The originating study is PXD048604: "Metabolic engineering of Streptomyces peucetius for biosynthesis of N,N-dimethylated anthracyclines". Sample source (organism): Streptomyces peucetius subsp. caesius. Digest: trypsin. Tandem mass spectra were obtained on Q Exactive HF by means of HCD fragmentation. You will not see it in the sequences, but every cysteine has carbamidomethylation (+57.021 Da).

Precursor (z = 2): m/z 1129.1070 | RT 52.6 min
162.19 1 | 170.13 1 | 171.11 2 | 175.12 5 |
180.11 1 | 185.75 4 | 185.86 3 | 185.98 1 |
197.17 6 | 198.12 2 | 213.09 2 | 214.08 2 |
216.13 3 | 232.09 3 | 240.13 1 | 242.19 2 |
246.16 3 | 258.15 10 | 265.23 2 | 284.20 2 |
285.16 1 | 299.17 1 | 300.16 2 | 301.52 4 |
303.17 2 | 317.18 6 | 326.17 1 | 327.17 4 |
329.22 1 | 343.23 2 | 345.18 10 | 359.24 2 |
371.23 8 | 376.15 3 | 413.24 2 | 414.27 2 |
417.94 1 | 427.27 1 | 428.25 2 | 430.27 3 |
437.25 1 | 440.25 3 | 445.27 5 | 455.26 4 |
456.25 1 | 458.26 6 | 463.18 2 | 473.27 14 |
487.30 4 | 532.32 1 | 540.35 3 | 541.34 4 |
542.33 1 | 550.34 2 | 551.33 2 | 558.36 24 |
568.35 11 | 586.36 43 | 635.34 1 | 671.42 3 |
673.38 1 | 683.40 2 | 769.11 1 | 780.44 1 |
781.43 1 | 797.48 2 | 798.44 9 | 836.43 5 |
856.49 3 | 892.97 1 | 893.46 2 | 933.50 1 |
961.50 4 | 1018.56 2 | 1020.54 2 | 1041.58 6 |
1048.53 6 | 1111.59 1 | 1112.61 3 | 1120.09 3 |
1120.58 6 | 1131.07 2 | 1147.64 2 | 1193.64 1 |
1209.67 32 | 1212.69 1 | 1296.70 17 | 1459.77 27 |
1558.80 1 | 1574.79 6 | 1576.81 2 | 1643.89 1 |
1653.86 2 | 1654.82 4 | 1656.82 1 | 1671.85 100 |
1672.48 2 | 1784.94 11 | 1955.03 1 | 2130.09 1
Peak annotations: 175.12 y1 +R, 246.16 y2 +A, 359.24 y3 +L, 487.30 y4 +Q, 671.42 y6 +LA, 856.49 y8 +NA, 1041.58 y10 +GQ, 1112.61 y11 +A, 1209.67 y12 +P, 1296.70 y13 +S, 1459.77 y14 +Y, 1574.79 y15 +D, 1671.85 y16 +P, 836.43 y16²⁺, 1784.94 y17 +L, 892.97 y17²⁺, 1955.03 y19 +GL, 216.13 b2 +KS, 303.17 b3 +S, 473.27 b5 +GL, 586.36 b6 +L, 683.40 b7 +P, 798.44 b8 +D, 961.50 b9 +Y, 1048.53 b10 +S, 1654.82 y16-NH3, 198.12 b2-H2O, 285.16 b3-H2O, 455.26 b5-H2O, 456.25 b5-NH3, 568.35 b6-H2O, 445.27 a5, 558.36 a6, 933.50 a9, 1020.54 a10, 1120.09 prec-H2O²⁺, 1120.58 prec-NH3²⁺, 171.11 internal GL, 213.09 internal PD, 214.08 internal SSG-H2O, 232.09 internal SSG, 240.13 internal SGL-H2O, 258.15 internal SGL, 284.20 internal GLL, 299.17 internal NAL, 326.17 internal LPD, 345.18 internal SSGL, 371.23 internal SGLL, 376.15 internal PDY, 463.18 internal PDYS
Best hit: KSSGLLPDYSPAGQNALAQLAR
Est. probability: 99%
Modifications: none | Formula: C98H161N29O32 | Error: +5.8 ppm | Share of listed intensity explained: 80% | Order not shown by the fragments: K1-S2, G4-L5, G13-Q14, N15-A16, L17-A18